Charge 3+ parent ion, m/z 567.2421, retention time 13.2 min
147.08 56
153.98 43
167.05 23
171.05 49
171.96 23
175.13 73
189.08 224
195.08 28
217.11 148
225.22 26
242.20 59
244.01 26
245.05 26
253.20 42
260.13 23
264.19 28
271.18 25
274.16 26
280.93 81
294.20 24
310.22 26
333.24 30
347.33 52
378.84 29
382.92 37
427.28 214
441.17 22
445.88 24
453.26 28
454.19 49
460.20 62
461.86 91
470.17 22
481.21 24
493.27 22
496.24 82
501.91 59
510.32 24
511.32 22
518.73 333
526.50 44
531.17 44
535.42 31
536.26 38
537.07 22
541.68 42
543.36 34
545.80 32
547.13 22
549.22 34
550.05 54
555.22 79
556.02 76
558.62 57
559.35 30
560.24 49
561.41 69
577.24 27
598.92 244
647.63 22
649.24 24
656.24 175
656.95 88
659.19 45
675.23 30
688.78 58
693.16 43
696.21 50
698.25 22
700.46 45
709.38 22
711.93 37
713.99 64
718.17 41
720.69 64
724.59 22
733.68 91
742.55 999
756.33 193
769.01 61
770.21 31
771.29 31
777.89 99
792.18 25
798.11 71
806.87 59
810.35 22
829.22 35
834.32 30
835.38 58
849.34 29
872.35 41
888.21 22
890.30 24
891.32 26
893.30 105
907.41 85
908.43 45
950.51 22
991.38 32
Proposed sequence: SEGDDSGFTEDQTRR, very high
Calculated mass: 1698.7081 Da
Precursor error: -2.2 ppm
Explained intensity: 33%
Bonds covered: 6 of 14
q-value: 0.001
Source protein: Serine-rich coiled-coil domain-containing protein 1 (CCSER1, Q9C0I3)
Species: Homo sapiens
Order not shown by the fragments: S1-E2, S6-D11, Q12-R14
Fragment matches: y1 175.13; a2 189.08; b2 217.11; b3 274.16; y4^2 280.93; y4 560.24; y10^2 598.92; y11^2 656.24; y13-H2O^2 or y13-NH3^2 733.68; y13^2 742.55

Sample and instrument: The study covers Homo sapiens and Human coronavirus OC43. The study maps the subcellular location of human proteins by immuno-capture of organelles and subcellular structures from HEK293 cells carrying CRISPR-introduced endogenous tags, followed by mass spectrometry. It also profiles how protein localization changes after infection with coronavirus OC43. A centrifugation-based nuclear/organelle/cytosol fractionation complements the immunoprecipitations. Sample details: strain: HEK293; material: cells. Protein digestion was performed with trypsin. The instrument was Orbitrap Fusion Lumos, and the fragmentation method was HCD. Expect fragment mass errors of up to 0.5 m/z.